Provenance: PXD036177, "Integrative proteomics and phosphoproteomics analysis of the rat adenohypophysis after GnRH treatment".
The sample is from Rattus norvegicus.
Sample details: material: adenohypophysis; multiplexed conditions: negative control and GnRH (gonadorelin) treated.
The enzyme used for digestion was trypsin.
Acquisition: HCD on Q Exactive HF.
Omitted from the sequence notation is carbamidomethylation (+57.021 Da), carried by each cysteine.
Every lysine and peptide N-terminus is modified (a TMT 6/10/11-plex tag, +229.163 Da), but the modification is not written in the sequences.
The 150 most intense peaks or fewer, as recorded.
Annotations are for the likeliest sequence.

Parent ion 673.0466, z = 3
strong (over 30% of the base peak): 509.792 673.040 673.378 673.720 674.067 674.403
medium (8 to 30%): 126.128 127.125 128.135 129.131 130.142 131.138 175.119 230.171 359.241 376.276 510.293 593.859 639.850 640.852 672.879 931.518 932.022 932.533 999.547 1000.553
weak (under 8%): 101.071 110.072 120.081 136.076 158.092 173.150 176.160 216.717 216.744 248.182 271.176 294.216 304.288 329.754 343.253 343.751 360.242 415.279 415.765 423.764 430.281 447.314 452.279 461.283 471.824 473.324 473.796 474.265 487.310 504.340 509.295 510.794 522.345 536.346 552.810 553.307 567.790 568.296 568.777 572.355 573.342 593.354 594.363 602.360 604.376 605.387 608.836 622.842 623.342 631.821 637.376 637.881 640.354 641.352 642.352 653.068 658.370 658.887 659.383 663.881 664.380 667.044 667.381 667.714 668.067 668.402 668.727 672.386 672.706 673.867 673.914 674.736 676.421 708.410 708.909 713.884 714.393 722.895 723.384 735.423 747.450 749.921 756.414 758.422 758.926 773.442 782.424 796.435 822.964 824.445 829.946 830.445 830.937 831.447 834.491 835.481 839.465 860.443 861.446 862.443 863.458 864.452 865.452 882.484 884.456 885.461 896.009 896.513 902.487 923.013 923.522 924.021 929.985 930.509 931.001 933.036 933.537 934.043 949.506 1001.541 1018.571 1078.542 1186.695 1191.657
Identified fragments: 175.12: y1 +R; 359.24: y3 +AL; 474.27: y4 +D; 573.34: y5 +V; 773.44: y7 +VT; 902.49: y8 +E; 999.55: y9 +P; 294.22: b1^2 +K; 343.75: b2^2 +V; 423.76: b3^2 +C; 452.28: b4^2 +G; 1018.57: b5 +D; 509.79: b5^2; 622.84: b7^2 +PE; 722.90: b9^2 +VT; 829.95: b11^2 +VD; 865.45: b12^2 +A; 158.09: y1-NH3; 271.18: y2-NH3; 756.41: y7-NH3; 1001.54: b5-NH3; 713.88: b9-H2O^2; 667.04: p-H2O^3; 667.38: p-NH3^3; 673.04: p^3; 230.17: whole tag; 126.13: reporter; 127.13: reporter; 128.14: reporter; 129.13: reporter; 130.14: reporter; 131.14: reporter; 360.24: y3 M+1; 510.29: b5^2 M+1; 510.79: b5^2 M+2; 623.34: b7^2 M+1; 667.71: p-NH3^3 M+1; 673.38: p^3 M+1; 830.45: b11^2 M+1; 1000.55: y9 M+1
Suggested sequence: KVCGDPEVTVDALR
Estimated probability: 99%
Elemental formula: C81[13C]8H151N21[15N]2O27S | Error: +5.0 ppm | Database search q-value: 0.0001 | Neutral mass: 2016.118 Da